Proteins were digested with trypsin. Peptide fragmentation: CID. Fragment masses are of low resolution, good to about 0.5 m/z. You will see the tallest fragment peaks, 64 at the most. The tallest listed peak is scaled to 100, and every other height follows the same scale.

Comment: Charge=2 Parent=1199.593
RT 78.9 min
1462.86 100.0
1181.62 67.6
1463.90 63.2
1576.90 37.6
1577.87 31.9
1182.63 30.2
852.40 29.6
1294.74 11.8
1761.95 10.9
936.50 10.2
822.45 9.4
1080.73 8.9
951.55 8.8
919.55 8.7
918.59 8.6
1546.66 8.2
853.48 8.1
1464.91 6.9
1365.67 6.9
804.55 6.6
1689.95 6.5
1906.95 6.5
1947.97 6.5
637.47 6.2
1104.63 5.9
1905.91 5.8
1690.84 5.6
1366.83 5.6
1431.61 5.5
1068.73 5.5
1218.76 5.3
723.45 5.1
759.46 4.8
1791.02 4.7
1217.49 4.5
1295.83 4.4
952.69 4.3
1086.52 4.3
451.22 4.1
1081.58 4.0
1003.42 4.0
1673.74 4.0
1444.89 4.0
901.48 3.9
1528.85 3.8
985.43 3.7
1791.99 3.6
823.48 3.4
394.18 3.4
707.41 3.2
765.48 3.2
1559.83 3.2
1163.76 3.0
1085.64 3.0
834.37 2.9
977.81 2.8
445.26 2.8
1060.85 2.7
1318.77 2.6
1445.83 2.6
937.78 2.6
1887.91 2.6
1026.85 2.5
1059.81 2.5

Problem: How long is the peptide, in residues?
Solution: 20 amino acid residues.

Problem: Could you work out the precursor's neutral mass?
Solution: Evaluating 2 × (m/z − 1.00728) gives 2397.171 Da.

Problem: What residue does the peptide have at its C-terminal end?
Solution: R = arginine.

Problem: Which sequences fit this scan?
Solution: YVMVDTLNPAITEVSQWFER
Match confidence: 99%
Other contenders: none in contention

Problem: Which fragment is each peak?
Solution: {"451.22": "y(3)", "637.47": "y(4)", "765.48": "y(5)", "852.40": "y(6)", "951.55": "y(7)", "1080.73": "y(8)", "1181.62": "y(9)", "1294.74": "y(10)", "1365.67": "y(11)", "1462.86": "y(12)", "1576.90": "y(13)", "1689.95": "y(14)", "1791.02": "y(15)", "1905.91": "y(16)", "1068.73": "y(18) 2+", "394.18": "b(3)", "822.45": "b(7)", "936.50": "b(8)", "1104.63": "b(10)", "1318.77": "b(12)", "1761.95": "b(16)", "1947.97": "b(17)", "834.37": "y(6)-H2O", "1163.76": "y(9)-H2O", "1444.89": "y(12)-H2O", "1559.83": "y(13)-NH3", "1887.91": "y(16)-H2O", "804.55": "b(7)-H2O", "918.59": "b(8)-H2O", "919.55": "b(8)-NH3", "1086.52": "b(10)-H2O", "1528.85": "b(14)-H2O", "823.48": "b(7) isotope", "853.48": "y(6) isotope", "952.69": "y(7) isotope", "1081.58": "y(8) isotope", "1182.63": "y(9) isotope", "1295.83": "y(10) isotope", "1366.83": "y(11) isotope", "1463.90": "y(12) isotope", "1577.87": "y(13) isotope", "1690.84": "y(14) isotope", "1791.99": "y(15) isotope", "1906.95": "y(16) isotope"}

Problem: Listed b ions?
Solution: b3, b7, b8, b10, b12, b16 and b17.

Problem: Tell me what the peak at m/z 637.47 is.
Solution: The identity of the m/z 637.47 peak is y(4): the last 4 residues (WFER), charge 1+.

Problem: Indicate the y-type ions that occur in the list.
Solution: y3, y4, y5, y6, y7, y8, y9, y10, y11, y12, y13, y14, y15, y16 and y18.